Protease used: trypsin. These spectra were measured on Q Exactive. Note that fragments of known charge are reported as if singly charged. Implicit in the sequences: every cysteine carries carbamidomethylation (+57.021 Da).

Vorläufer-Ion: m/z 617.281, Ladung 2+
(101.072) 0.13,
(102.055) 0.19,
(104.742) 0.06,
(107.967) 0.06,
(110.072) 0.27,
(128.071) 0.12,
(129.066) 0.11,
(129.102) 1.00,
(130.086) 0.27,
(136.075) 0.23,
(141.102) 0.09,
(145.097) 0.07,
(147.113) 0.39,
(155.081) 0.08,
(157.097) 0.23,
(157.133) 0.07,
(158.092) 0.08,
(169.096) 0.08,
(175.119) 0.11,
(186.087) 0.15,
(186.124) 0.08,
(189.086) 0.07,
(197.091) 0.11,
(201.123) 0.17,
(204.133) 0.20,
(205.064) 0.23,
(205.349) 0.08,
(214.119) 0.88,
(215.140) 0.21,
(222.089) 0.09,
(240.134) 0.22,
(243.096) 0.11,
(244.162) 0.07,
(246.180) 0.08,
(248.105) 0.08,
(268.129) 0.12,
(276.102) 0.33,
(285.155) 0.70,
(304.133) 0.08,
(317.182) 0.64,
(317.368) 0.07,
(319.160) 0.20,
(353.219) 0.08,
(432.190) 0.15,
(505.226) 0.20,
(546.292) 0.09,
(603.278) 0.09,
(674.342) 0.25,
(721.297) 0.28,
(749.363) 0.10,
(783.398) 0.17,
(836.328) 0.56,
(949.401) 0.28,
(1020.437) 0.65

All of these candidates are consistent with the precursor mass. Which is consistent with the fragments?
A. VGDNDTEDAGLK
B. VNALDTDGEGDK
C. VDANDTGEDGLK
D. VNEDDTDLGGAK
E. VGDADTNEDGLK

VNALDTDGEGDK, candidate B. Number of matched b and y ions: 2 for A, 9 for B, 1 for C, 3 for D and 2 for E.

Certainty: almost certain
Assignments: 102.06 = imm E, 129.10 = y1-H2O, 130.09 = y1-NH3, 147.11 = y1, 158.09 = int(NA-CO), 186.09 = int(NA), 186.12 = a2, 197.09 = b2-NH3, 214.12 = b2, 268.13 = b3-NH3, 285.16 = b3, 319.16 = y3, 505.23 = y5, 721.30 = y7, 836.33 = y8, 949.40 = y9, 1020.44 = y10